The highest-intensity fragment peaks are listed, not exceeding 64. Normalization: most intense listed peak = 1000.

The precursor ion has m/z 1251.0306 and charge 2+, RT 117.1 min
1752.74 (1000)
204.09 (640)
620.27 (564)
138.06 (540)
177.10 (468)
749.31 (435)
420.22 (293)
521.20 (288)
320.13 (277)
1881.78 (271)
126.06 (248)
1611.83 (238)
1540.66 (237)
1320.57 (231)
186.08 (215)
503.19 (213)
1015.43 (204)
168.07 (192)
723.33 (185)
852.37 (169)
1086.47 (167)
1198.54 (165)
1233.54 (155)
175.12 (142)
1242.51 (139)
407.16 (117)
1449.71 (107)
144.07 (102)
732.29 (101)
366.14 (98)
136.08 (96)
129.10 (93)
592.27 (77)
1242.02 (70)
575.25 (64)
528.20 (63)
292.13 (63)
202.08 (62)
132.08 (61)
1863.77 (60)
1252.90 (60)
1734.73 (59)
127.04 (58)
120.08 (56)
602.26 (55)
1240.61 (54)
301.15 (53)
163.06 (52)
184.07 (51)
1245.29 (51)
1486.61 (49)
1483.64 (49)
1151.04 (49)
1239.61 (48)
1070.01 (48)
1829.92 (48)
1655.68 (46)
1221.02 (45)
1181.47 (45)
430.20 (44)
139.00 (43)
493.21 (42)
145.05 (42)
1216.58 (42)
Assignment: [Carbamidomethyl]-FDSNVEPDGYSFAYETSDGTSR
Match confidence: 75%
Close rivals: something else (prob. 25%)
Measured neutral mass: 2500.047 Da
Peak annotations:
y1 +R: 175.12
y4 +GTS: 420.22
y7 +TSD: 723.33
y8 +E: 852.37
y9 +Y: 1015.43
y10 +A: 1086.47
y11 +F: 1233.54
y12 +S: 1320.57
y13 +Y: 1483.64
y14 +G: 1540.66
y15 +D: 1655.68
y16 +P: 1752.74
y17 +E: 1881.78
b2 +[Carbamidomethyl]-FD: 320.13
b3 +S: 407.16
b4 +N: 521.20
b5 +V: 620.27
b6 +E: 749.31
b10: 1181.47
b13 +SFA: 1486.61
y16-H2O: 1734.73
y17-H2O: 1863.77
b4-H2O: 503.19
b5-H2O: 602.26
b6-NH3: 732.29
a1: 177.10
a2: 292.13
a4: 493.21
a5: 592.27
parent-H2O^2: 1242.02
parent-NH3^2: 1242.51
internal SN-H2O: 184.07
internal SN: 202.08
internal SNV: 301.15
internal SNVE: 430.20
imm(F): 120.08
imm(Y): 136.08

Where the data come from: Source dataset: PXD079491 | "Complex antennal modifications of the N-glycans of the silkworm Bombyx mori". The sample is from Bombyx mori. Sample details: extract: HILIC glycopeptide enrichment, trypsin in-solution digest. Proteins were cut into peptides with trypsin. Fragmentation: HCD; instrument: Q Exactive HF.